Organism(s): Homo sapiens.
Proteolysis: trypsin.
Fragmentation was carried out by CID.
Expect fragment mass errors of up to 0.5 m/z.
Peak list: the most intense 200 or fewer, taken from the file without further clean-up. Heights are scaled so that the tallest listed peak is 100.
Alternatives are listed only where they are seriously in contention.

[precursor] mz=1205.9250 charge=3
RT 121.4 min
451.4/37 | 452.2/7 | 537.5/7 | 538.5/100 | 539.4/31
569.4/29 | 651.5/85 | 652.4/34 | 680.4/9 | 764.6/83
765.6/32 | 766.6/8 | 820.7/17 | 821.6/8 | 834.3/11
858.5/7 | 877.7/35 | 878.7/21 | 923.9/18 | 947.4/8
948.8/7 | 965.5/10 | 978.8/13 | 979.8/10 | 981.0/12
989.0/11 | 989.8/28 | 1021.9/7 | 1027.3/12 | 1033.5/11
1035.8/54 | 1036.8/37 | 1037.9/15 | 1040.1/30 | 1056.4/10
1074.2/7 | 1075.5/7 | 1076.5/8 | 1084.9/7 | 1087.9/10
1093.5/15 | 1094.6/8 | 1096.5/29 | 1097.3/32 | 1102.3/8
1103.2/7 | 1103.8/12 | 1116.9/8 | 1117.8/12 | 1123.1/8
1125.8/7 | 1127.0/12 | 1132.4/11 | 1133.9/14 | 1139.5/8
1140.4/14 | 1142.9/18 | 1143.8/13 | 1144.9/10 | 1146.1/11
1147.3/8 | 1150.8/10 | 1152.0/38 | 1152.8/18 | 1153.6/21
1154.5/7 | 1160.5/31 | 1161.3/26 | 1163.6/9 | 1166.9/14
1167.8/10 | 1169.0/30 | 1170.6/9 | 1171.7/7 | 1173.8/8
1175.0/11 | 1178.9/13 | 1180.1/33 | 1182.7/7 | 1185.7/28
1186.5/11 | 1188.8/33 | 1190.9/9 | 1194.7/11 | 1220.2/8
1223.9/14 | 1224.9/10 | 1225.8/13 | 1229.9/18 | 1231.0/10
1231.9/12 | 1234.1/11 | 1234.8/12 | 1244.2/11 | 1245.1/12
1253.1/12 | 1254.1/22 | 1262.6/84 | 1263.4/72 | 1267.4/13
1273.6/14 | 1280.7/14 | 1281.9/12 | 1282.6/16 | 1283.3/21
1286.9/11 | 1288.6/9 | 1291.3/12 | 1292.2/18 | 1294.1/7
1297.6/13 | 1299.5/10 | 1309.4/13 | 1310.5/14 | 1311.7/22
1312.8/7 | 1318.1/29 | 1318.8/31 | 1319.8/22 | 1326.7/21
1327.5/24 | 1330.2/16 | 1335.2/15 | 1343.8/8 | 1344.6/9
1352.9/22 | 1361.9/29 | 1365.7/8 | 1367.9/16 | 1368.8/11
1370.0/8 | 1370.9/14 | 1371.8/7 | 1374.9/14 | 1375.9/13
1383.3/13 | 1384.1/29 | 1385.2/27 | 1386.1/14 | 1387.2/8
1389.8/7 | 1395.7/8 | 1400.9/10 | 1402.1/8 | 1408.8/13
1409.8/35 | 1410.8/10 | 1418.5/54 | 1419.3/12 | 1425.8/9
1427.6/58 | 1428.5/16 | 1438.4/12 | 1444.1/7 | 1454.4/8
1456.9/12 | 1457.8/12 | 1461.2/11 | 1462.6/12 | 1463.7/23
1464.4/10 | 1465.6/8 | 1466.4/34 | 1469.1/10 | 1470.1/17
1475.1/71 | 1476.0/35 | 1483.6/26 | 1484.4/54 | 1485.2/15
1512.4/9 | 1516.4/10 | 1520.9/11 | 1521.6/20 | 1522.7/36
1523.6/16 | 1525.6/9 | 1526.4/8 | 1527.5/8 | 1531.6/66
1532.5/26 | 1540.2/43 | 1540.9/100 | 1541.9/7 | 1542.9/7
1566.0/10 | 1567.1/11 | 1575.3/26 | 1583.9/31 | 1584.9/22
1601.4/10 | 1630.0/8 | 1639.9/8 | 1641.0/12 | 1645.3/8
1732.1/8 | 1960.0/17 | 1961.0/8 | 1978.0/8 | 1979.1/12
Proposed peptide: EAESC[Carbamidomethyl]DC[Carbamidomethyl]LQGFQLTHSLGGGTGSGMGTLLISK[TMTpro] - 0.98
PTMs: carbamidomethylation on C5, carbamidomethylation on C7 and a TMTpro tag on K32
Molecular formula: C145[13C]7H248N40[15N]2O53S3
Cleavages seen: 14 of 31
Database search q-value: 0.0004
Precursor neutral mass: 3614.753 Da
Stretches of unproven order: E1-Q9, G10-F11, Q12-L17, G18-T21
Fragment assignments:
mz,ion
451.4,y1
538.5,y2
651.5,y3
764.6,y4
877.7,y5
978.8,y6
1035.8,y7
1166.9,y8
1223.9,y9
1367.9,y11
1639.9,y15
1160.5,y21^2+
1262.6,y23^2+
1093.5,b9
1297.6,b11
1153.6,b22^2+
1225.8,b24^2+
1291.3,b25^2+
1566.0,y14-NH3
834.3,b7-H2O
947.4,b8-H2O
1075.5,b9-H2O
1076.5,b9-NH3
989.0,b17^2+ or y18^2+
452.2,y1 13C
539.4,y2 13C
652.4,y3 13C
765.6,y4 13C
878.7,y5 13C
979.8,y6 13C
1036.8,y7 13C
1094.6,b9 13C
1167.8,y8 13C
1224.9,y9 13C
1368.8,y11 13C
1567.1,y14-NH3 13C